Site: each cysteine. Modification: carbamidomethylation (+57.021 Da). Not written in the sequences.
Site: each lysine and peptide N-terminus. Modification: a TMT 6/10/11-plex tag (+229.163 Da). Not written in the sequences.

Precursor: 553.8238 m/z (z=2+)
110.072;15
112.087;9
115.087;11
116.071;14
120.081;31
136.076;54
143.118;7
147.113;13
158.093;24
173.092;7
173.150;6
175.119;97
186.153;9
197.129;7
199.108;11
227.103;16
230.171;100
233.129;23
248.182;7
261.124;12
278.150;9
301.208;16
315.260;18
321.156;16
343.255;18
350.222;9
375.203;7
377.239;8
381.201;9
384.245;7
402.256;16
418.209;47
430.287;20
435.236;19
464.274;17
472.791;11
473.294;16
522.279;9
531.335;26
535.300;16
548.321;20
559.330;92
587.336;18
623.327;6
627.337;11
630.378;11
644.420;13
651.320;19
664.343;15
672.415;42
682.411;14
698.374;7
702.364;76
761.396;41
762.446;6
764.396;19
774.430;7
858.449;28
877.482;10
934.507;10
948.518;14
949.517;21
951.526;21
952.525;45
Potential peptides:
1. LSEIPYR [99%]
Mods: only the fixed ones
Calculated monoisotopic mass: 1105.6334 Da
Error: -0.4 ppm
Matched intensity: 47%
Neutral mass: 1105.633 Da
Identified fragments: {"R-NH3 immonium": 112.09, "Y immonium": 136.08, "y1-NH3": 158.09, "y1": 175.12, "intact tag": 230.17, "a1": 315.26, "y2-NH3": 321.16, "b1": 343.26, "y3-NH3": 418.21, "b2": 430.29, "y3": 435.24, "a3": 531.34, "y4": 548.32, "b3": 559.33, "a4": 644.42, "b4": 672.42, "y6": 764.40}

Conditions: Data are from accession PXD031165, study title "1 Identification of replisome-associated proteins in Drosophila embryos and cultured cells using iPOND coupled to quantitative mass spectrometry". Derived from Drosophila melanogaster. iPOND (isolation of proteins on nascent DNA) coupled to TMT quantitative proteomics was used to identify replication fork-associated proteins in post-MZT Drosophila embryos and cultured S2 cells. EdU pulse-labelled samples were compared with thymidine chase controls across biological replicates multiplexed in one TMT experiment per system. Cleaved with trypsin. Fragmentation technique: HCD.